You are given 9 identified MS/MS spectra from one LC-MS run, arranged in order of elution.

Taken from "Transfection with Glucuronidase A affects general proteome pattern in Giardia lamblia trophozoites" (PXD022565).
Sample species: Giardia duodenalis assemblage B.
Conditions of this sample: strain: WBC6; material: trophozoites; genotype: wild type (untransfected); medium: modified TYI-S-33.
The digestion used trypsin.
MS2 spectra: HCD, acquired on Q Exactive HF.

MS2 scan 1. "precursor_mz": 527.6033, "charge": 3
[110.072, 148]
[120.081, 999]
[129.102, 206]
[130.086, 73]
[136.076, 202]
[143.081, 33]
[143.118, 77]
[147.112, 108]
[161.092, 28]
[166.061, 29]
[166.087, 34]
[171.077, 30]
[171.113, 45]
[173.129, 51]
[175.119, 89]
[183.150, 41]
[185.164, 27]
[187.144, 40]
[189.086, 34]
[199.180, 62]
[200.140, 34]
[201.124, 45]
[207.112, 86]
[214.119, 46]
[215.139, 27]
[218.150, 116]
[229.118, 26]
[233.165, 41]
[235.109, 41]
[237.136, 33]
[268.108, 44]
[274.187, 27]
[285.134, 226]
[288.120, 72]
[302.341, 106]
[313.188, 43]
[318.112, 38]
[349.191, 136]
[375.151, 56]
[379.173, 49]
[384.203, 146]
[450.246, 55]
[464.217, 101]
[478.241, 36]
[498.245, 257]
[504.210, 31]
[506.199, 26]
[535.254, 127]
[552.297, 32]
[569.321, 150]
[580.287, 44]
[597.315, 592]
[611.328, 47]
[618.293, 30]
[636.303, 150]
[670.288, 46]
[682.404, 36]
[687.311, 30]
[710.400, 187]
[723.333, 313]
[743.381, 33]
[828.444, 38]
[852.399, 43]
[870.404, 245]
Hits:
1. FHVNVLFSTADMAK at M+1	0.99
Calculated monoisotopic mass: 1578.7864 Da; Cleavages seen: 12 of 13; Order taken from the database: F1-H2
Matched peaks:
y1 +K 147.112
y2 +A 218.150
y3 +M 349.191
y4 +D 464.217
y5 +A 535.254
y6 +T 636.303
y7 +S 723.333
y8 +F 870.404
b2 +FH 285.134
b3 +V 384.203
b4 +N 498.245
b5 +V 597.315
b6 +L 710.400
y1-H2O 129.102
y1-NH3 130.086
y2-H2O 200.140
y2-NH3 201.124
y6-H2O 618.293
y8-H2O 852.399
b5-NH3 580.287
a5 569.321
a6 682.404
int(ST-CO) 161.092
int(ST-H2O) 171.077
int(ST) 189.086
int(FS-CO) 207.112
int(VN) 214.119
int(FS) 235.109
int(HV) 237.136
int(TAD) 288.120
int(VNV) 313.188
int(ADM) 318.112
int(STAD) 375.151
int(HVNV) 450.246
Imm-H 110.072
Imm-F 120.081

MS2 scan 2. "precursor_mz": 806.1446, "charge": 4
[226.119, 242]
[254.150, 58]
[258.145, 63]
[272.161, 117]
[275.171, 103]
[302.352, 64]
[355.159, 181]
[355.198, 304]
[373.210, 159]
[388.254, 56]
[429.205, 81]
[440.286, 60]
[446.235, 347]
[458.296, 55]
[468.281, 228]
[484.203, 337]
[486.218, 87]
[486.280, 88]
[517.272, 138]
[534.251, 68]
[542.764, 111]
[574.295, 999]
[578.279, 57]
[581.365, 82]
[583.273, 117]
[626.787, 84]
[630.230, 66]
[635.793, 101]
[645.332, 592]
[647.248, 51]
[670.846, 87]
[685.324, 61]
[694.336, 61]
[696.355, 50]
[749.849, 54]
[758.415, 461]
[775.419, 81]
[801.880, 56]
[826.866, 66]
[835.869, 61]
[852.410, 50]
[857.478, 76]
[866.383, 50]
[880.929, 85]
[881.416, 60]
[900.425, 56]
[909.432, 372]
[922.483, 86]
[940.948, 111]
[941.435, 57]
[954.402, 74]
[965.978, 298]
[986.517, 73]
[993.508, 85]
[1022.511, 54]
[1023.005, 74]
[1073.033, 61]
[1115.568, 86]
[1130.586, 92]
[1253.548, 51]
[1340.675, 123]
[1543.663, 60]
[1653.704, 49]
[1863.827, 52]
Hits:
1. QHHDEPLNLADVEGDPLPQEEVIAGAPSSR at M+1	0.99
Calculated monoisotopic mass: 3219.5432 Da; Cleavages seen: 18 of 29; Order taken from the database: Q1-E5, P6-L7, G14-D15, P16-L17, P18-Q19, P27-R30
Matched peaks:
y4 446.235
y5 +A 517.272
y6 +G 574.295
y7 +A 645.332
y8 +I 758.415
y9 +V 857.478
y10 +E 986.517
y11 +E 1115.568
y13 +PQ 1340.675
y13 2+ 670.846
b5 647.248
b7 2+ +PL 429.205
b8 2+ +N 486.218
b9 2+ +L 542.764
b10 2+ +A 578.279
b11 2+ +D 635.793
b12 2+ +V 685.324
b13 2+ +E 749.849
b15 2+ +GD 835.869
b17 2+ +PL 940.948
b5-NH3 630.230
b8-NH3 954.402
b9-NH3 2+ 534.251
b11-NH3 1253.548
b11-H2O 2+ 626.787
b15-NH3 1653.704
b15-H2O 2+ 826.866
b17-NH3 1863.827
int(PQ) 226.119
int(PQE) 355.159
int(PQEE) 484.203
int(PQEEV) 583.273
int(PLPQEE) 694.336
int(PQEEVI) 696.355

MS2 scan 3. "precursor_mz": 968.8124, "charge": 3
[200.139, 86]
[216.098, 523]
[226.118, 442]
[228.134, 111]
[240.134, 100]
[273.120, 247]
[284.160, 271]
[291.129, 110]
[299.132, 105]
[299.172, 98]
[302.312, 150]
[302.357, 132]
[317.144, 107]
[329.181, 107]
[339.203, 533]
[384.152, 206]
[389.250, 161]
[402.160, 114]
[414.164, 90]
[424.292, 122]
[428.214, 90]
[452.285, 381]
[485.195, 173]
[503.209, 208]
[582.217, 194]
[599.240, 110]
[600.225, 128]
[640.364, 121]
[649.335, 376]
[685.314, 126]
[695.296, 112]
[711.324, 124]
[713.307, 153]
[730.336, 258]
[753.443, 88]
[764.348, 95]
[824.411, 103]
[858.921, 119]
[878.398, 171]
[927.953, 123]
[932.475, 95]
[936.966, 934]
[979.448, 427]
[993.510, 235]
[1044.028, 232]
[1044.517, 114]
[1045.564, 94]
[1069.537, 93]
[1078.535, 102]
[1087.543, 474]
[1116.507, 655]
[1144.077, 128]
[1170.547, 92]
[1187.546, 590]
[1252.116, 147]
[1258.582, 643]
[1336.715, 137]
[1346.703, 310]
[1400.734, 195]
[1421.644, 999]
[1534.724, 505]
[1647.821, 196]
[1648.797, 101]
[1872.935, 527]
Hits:
1. ADSQTNLSTLPQLIYAAHTNDMETIR at M+1	0.99
Calculated monoisotopic mass: 2902.4131 Da; Cleavages seen: 18 of 25; Order taken from the database: A1-Q4, P11-Q12, M22-E23, T24-R26
Matched peaks:
y3 +TIR 389.250
y5 +ME 649.335
y6 +D 764.348
y7 +N 878.398
y8 +T 979.448
y9 +H 1116.507
y10 +A 1187.546
y11 +A 1258.582
y12 +Y 1421.644
y12 2+ 711.324
y13 +I 1534.724
y14 +L 1647.821
y14 2+ 824.411
y16 +PQ 1872.935
y16 2+ 936.966
y17 2+ +L 993.510
y18 2+ +T 1044.028
y19 2+ +S 1087.543
y20 2+ +L 1144.077
b4 402.160
b5 +T 503.209
b7 +NL 730.336
y16-H2O 2+ 927.953
y19-H2O 2+ 1078.535
b4-H2O 384.152
b5-H2O 485.195
b6-H2O 599.240
b6-NH3 600.225
b7-NH3 713.307
int(NL-CO) 200.139
int(SQ) 216.098
int(PQ) 226.118
int(NL) 228.134
int(SQT-H2O) 299.132
int(SQT) 317.144
int(TNL) 329.181
int(LPQ) 339.203
int(LPQL) 452.285

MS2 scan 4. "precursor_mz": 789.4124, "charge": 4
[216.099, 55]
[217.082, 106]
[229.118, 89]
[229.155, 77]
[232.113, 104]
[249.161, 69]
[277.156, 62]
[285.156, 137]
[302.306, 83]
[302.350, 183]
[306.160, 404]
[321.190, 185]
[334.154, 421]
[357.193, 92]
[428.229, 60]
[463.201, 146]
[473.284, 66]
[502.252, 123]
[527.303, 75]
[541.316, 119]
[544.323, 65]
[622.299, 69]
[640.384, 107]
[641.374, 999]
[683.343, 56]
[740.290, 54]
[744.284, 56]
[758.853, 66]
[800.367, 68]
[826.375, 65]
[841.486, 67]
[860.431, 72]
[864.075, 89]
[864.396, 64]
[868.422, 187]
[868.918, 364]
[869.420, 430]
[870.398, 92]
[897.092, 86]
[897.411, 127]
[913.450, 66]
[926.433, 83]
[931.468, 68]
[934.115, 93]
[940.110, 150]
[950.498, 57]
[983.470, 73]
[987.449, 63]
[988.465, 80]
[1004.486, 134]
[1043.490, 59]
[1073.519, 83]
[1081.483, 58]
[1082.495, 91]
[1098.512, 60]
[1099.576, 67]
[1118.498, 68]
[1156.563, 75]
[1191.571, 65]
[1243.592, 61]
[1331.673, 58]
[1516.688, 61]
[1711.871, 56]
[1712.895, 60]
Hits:
1. SEGAEEGRLNIQTNVIKDVEESIPANLAR at M+2	0.90
Calculated monoisotopic mass: 3151.6109 Da; Cleavages seen: 8 of 28; Order taken from the database: S1-E2, G3-I11, Q12-I16, K17-V19, S22-I23, N26-R29
Matched peaks:
y4 473.284
y5 +A 544.323
y6 +P 641.374
y6 2+ 321.190
y8 +SI 841.486
y10 +EE 1099.576
b2 +SE 217.082
b11 1156.563
b16 1711.871
b22-NH3 2+ 1191.571
b25-H2O 2+ 1331.673

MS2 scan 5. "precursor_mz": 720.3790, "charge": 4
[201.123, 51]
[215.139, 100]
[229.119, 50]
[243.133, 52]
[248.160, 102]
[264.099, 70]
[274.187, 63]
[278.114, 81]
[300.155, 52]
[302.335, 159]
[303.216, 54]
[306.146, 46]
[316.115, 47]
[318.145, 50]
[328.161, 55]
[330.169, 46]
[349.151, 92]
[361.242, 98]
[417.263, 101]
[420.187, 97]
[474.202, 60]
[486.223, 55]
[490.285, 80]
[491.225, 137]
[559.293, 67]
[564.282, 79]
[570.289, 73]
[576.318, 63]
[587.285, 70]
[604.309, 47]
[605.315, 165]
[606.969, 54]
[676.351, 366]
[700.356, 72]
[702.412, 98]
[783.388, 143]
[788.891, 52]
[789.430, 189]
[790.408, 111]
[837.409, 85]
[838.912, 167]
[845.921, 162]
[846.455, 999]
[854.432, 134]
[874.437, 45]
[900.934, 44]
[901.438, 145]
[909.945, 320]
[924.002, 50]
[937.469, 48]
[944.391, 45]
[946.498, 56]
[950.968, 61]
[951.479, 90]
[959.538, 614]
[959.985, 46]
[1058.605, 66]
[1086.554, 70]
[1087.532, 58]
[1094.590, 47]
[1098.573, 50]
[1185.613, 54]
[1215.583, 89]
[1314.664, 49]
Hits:
1. AAYNALESKKEELENQVIGLADELTK at M+2	0.99
Calculated monoisotopic mass: 2875.4815 Da; Cleavages seen: 15 of 25; Protein: Protein 21.1 (QR46_0232, A0A132P0C5); Residues: 486-511; Order taken from the database: A1-Y3, E7-E14, T25-K26
Matched peaks:
y2 +TK 248.160
y3 +L 361.242
y4 +E 490.285
y5 +D 605.315
y6 +A 676.351
y7 +L 789.430
y8 +G 846.455
y9 +I 959.538
y10 +V 1058.605
b3 +AAY 306.146
b4 +N 420.187
b5 +A 491.225
b6 +L 604.309
b14 2+ 788.891
b15 2+ +N 845.921
b15 3+ 564.282
b16 2+ +Q 909.945
b16 3+ 606.969
y6-NH3 2+ 330.169
b5-NH3 474.202
b6-NH3 587.285
b15-NH3 2+ 837.409
b16-H2O 2+ 900.934
b16-NH3 2+ 901.438
b17-NH3 2+ 950.968
int(LT) 215.139
int(LE) 243.133
int(YN) 278.114
int(LAD) 300.155
int(ADE) 316.115
int(AYN) 349.151

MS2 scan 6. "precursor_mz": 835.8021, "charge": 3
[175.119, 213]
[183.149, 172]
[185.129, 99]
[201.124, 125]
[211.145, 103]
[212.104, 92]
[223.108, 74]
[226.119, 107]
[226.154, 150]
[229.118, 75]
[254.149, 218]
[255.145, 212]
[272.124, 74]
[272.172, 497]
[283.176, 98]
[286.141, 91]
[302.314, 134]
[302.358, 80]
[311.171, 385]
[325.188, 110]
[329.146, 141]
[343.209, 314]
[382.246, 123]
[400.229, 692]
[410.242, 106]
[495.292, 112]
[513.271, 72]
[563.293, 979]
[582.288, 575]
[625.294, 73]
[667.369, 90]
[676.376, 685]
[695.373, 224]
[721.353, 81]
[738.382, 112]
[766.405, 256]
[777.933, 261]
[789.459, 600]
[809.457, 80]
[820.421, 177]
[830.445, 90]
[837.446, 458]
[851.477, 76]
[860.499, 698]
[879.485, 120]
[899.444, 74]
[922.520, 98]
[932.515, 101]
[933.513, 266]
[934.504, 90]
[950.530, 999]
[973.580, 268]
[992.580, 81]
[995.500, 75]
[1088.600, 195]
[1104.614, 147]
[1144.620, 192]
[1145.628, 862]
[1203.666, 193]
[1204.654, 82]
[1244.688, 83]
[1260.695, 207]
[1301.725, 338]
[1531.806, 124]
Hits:
1. LGPQVNEVLPGVGVGDLALLYGAPR at M+1	0.99
Calculated monoisotopic mass: 2503.3799 Da; Cleavages seen: 18 of 24; Order taken from the database: L1-V5, N6-E7, P10-G11
Matched peaks:
y1 +R 175.119
y2 +P 272.172
y3 +A 343.209
y4 +G 400.229
y5 +Y 563.293
y6 +L 676.376
y7 +L 789.459
y8 +A 860.499
y9 +L 973.580
y10 +D 1088.600
y11 +G 1145.628
y12 +V 1244.688
y13 +G 1301.725
y16 2+ +PGV 777.933
b5 495.292
b7 +NE 738.382
b8 +V 837.446
b9 +L 950.530
b11 +PG 1104.614
b12 +V 1203.666
b13 +G 1260.695
b16 +VGD 1531.806
y2-NH3 255.145
b7-NH3 721.353
b8-NH3 820.421
b9-H2O 932.515
b9-NH3 933.513
int(LP-CO) 183.149
int(LA) 185.129
int(EV-CO) 201.124
int(LP) 211.145
int(PQ) 226.119
int(EV) 229.118
int(PGV) 254.149
int(VGD) 272.124
int(GDL) 286.141
int(PGVG) 311.171
int(PQV) 325.188
int(GVGD) 329.146
int(PGVGV) 410.242

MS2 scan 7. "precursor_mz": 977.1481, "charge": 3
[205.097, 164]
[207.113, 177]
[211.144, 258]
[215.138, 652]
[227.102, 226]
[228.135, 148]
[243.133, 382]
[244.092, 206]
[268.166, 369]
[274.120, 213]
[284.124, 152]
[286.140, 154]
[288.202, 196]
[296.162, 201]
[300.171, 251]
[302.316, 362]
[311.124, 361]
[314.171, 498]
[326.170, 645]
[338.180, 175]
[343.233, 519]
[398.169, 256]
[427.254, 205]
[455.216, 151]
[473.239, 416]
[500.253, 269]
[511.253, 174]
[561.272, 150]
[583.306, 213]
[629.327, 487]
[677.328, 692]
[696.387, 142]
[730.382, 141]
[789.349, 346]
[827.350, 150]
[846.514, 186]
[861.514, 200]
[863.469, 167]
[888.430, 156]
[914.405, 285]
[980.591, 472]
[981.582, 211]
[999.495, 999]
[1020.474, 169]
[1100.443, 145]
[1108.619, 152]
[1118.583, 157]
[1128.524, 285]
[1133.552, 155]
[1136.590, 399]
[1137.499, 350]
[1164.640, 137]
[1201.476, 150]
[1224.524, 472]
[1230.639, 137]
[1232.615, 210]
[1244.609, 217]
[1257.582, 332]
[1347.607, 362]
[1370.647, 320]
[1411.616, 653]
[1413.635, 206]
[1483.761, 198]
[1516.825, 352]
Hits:
1. QGTSFLTSLNPEGNLLEEPIC(cam)PDELR	0.90
Calculated monoisotopic mass: 2928.4175 Da; Cleavages seen: 8 of 25; Order taken from the database: Q1-N14, P19-I20, P22-E24, L25-R26
Matched peaks:
y2 +LR 288.202
y5 +PDE 629.327
y6 +C(cam) 789.349
y8 +PI 999.495
y8 2+ 500.253
y9 +E 1128.524
y10 +E 1257.582
y11 +L 1370.647
y12 +L 1483.761
y11-NH3 2+ 677.328
int(PEG) 284.124
int(NPEG) 398.169
int(PDEL) 455.216
int(PEGNL) 511.253

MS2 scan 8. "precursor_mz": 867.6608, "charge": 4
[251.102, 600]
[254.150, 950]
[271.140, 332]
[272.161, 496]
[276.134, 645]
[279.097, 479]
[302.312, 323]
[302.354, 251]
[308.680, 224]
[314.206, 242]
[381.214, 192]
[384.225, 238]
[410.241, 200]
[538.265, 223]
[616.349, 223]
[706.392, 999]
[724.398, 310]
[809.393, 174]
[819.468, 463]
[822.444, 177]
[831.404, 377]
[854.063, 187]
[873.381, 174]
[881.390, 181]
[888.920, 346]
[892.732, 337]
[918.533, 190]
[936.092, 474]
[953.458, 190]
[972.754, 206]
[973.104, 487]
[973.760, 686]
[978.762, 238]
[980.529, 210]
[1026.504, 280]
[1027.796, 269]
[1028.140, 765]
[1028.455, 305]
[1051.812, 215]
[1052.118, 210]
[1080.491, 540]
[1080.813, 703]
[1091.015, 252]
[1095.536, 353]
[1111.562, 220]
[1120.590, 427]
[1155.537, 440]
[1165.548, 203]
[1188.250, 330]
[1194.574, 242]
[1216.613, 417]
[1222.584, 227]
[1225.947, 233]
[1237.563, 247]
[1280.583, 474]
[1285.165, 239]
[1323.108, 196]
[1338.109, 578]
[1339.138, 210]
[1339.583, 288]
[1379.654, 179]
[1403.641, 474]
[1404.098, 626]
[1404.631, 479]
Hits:
1. ILSAFQMDSYEEFKDMVEQVIC(cam)ADVEGRR at M+2	0.98
Calculated monoisotopic mass: 3464.6051 Da; Cleavages seen: 14 of 28; Order taken from the database: S9-Y10, F13-K14, M16-V20, I21-D24, V25-R29
Matched peaks:
y5 616.349
y5 2+ 308.680
y9 2+ 538.265
y14 2+ 831.404
y15 2+ +D 888.920
y17 2+ +FK 1026.504
y18 2+ +E 1091.015
y19 2+ +E 1155.537
y21 2+ +SY 1280.583
y21 3+ 854.063
y22 2+ +D 1338.109
y23 2+ +M 1403.641
y23 3+ 936.092
y24 3+ +Q 978.762
y25 3+ +F 1027.796
y27 3+ +SA 1080.491
b3 +ILS 314.206
int(LSA-H2O) 254.150
int(LSA) 272.161

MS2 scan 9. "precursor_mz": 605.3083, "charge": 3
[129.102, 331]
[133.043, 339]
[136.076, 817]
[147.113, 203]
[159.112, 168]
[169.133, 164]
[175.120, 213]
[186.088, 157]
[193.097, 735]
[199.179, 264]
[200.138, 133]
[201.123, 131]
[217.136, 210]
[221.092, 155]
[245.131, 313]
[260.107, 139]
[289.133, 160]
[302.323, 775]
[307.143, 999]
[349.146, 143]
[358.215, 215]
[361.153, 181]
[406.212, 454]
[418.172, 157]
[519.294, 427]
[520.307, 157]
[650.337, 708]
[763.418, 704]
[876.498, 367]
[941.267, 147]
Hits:
1. GYQSVEC(cam)LLLMLVC(cam)K at M+1	0.99
Calculated monoisotopic mass: 1811.8984 Da; Cleavages seen: 9 of 14; Protein: Serine/threonine-protein phosphatase (QR46_4137, A0A132NP58); Residues: 92-106; Order taken from the database: G1-Y2, S4-L8
Matched peaks:
y1 +K 147.113
y2 +C(cam) 307.143
y3 +V 406.212
y4 +L 519.294
y5 +M 650.337
y6 +L 763.418
y7 +L 876.498
b2 +GY 221.092
b3 +Q 349.146
y1-H2O 129.102
y2-H2O 289.133
b4-H2O 418.172
a2 193.097
int(LM-CO) 217.136
int(LM) 245.131
int(VC(cam)) 260.107
int(LLM) 358.215
Imm-C(cam) 133.043
Imm-Y 136.076